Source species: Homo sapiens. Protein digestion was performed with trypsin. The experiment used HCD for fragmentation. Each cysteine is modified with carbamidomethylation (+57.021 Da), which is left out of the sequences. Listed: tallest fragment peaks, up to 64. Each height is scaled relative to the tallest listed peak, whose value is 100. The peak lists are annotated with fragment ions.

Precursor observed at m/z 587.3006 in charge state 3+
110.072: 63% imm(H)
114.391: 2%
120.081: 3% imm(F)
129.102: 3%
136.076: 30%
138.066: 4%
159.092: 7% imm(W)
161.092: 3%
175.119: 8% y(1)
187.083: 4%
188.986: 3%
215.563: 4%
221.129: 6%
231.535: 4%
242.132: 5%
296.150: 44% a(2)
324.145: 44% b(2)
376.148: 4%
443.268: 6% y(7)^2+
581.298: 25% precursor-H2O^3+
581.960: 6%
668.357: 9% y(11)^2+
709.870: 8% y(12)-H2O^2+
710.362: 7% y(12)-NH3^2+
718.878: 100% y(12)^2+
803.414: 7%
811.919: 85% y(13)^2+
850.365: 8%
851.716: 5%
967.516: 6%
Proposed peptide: HWTFSSEEQLARLR (prob. 0.90)
PTMs: none
Theoretical neutral mass: 1758.8802 Da
Intensity explained: 80%
Protein match: Cyclin-H (CCNH, P51946)
Order not fixed by the main ion series: F4-E7, E8-L13